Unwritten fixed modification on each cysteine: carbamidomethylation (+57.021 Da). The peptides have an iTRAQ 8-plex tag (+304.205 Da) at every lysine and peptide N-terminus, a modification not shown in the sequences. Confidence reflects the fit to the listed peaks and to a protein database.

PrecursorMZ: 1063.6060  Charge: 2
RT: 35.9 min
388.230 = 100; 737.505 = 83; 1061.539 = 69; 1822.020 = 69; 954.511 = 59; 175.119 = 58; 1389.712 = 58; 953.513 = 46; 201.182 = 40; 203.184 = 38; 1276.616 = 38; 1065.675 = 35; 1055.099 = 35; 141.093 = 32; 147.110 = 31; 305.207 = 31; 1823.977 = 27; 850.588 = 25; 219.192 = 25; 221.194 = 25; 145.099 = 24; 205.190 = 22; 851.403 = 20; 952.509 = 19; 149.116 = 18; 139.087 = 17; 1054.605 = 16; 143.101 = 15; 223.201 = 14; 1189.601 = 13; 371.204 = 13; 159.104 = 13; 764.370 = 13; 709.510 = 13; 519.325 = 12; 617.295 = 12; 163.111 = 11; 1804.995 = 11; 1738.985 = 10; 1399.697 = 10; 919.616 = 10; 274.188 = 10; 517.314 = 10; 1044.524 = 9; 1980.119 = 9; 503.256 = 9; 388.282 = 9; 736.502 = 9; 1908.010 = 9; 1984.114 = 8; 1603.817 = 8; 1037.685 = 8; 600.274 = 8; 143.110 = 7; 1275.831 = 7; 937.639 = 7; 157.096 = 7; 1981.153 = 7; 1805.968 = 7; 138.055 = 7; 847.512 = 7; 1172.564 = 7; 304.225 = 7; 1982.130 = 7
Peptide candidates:
1) KLSQPLSFNDNVR - 99%
Calculated mass: 2125.2105 Da; Mass error: -6.1 ppm; Intensity explained: 48%; Backbone bonds with an ion: 11 of 12; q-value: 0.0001; Measured neutral mass: 2125.197 Da; Specificity: one end was not made by the enzyme
Peaks accounted for:
* 175.119 = y1
* 274.188 = y2
* 388.230 = y3
* 503.256 = y4
* 617.295 = y5
* 764.370 = y6
* 851.403 = y7
* 1061.539 = y9
* 1189.601 = y10
* 1276.616 = y11
* 1389.712 = y12
* 737.505 = b1
* 850.588 = b2
* 937.639 = b3
* 1065.675 = b4
* 1275.831 = b6
* 1738.985 = b10
* 371.204 = y3-17
* 600.274 = y5-17
* 1044.524 = y9-17
* 1172.564 = y10-17
* 919.616 = b3-18
* 709.510 = a1
* 1054.605 = prec-18^2
* 1055.099 = prec-17^2

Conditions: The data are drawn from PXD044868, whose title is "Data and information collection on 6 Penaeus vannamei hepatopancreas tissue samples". The material is from Penaeus vannamei. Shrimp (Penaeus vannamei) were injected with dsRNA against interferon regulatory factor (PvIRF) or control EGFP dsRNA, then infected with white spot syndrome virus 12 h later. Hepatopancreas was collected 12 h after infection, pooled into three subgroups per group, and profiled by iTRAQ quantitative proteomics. Enzymatic digestion was performed using trypsin. Spectra from Q Exactive HF.